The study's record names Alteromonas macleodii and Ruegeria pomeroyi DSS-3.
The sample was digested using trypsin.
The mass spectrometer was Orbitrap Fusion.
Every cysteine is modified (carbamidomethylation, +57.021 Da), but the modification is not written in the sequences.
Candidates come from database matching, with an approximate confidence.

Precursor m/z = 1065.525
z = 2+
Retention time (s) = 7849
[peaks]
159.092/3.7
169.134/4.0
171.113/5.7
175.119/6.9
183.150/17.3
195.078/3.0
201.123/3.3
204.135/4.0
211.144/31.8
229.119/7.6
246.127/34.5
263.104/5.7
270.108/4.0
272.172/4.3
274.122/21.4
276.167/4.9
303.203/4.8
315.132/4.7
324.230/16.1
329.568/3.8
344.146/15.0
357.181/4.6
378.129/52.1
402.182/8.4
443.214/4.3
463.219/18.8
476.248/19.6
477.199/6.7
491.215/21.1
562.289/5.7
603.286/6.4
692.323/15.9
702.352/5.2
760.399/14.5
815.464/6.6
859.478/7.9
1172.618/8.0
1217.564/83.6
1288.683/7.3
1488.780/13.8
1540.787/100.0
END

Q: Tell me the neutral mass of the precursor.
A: Take the m/z, subtract 1.00728, multiply what remains by 2, and you get 2129.035 Da.

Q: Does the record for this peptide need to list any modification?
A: No reportable modification.

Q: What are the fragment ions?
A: {"175.12": "y_1", "276.17": "y_2", "476.25": "y_4", "692.32": "y_6", "1217.56": "y_11", "1540.79": "y_14", "263.10": "b_2", "378.13": "b_3", "491.22": "b_4", "463.22": "a_4", "183.15": "int(PL-CO)", "201.12": "int(DL-CO)", "211.14": "int(PL)", "229.12": "int(DL)", "324.23": "int(PLI)", "344.15": "int(DDL)", "443.21": "int(DDLV)"}

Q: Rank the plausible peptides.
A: FDDLVPLIPELADTDAETR [high]

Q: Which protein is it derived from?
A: tRNA uridine 5-carboxymethylaminomethyl modification enzyme MnmG (mnmG, Q5LWF3, Ruegeria pomeroyi), residues 515 to 533.

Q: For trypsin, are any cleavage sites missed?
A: No missed cleavages.